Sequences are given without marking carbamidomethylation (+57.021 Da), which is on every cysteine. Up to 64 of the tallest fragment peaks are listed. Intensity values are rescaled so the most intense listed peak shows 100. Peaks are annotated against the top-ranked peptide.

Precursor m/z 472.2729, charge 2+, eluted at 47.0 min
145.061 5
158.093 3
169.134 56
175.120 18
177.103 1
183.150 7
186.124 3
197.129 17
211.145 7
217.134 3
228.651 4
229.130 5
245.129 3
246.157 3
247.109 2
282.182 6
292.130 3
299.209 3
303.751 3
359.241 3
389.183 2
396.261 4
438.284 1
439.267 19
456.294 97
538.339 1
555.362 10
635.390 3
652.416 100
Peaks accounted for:
| m/z | ion |
|---|---|
| 175.120 | y1 |
| 246.157 | y2 |
| 359.241 | y3 |
| 456.294 | y4 |
| 228.651 | y4²⁺ |
| 555.362 | y5 |
| 652.416 | y6 |
| 145.061 | b2 |
| 292.130 | b3 |
| 389.183 | b4 |
| 158.093 | y1-NH3 |
| 229.130 | y2-NH3 |
| 438.284 | y4-H2O |
| 439.267 | y4-NH3 |
| 538.339 | y5-NH3 |
| 635.390 | y6-NH3 |
| 169.134 | int PV-CO |
| 183.150 | int PL-CO |
| 197.129 | int PV |
| 211.145 | int PL |
| 217.134 | int FP-CO |
| 245.129 | int FP |
| 282.182 | int PLA |
Peptide matches:
1. SGFPVPLAR	99%
Modifications: none | Mass error: +2.7 ppm | Matched intensity: 96% | Protein match: Myeloperoxidase (MPO, F7BZ88) | Protein positions: 194-202 | Protein's organism: Equus caballus | Measured neutral mass: 942.531 Da

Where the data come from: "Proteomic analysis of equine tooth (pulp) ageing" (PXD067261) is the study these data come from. Material from Equus caballus was analysed. Proteins were proteolysed with trypsin. Spectra were acquired on Q Exactive HF.